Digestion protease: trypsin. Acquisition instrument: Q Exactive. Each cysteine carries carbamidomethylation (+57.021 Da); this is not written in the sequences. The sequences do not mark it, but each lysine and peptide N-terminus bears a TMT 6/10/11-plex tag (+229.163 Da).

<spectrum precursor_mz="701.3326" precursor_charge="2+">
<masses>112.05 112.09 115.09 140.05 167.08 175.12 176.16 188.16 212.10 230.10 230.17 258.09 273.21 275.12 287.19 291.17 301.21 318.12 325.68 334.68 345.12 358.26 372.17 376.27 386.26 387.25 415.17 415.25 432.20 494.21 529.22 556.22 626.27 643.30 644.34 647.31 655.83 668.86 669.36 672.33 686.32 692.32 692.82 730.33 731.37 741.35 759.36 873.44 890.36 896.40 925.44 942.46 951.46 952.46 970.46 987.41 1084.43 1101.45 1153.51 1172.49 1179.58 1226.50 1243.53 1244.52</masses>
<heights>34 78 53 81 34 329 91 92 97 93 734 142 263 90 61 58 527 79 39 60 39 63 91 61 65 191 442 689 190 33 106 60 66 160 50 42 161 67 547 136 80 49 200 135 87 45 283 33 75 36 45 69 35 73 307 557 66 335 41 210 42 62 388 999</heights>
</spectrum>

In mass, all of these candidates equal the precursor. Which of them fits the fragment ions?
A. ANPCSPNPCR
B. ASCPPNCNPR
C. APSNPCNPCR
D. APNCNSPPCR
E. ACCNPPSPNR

A

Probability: 0.99
Annotated peaks:
112.09: Imm-R-NH3
175.12: y1
212.10: NP internal
230.10: PC-CO internal
230.17: tag ion
258.09: PC internal
273.21: a1
301.21: b1
318.12: y2-NH3
345.12: PCS internal
387.25: a2
415.17: y3-NH3
415.25: b2
432.20: y3
494.21: y8++
529.22: y4-NH3
556.22: PCSPN internal
626.27: y5-NH3
643.30: y5
644.34: a4
672.33: b4
692.32: prec-H2O++
692.82: prec-NH3++
730.33: y6
731.37: a5
741.35: b5-H2O
759.36: b5
890.36: y7
942.46: a7
970.46: b7
987.41: y8
1084.43: y9-NH3
1101.45: y9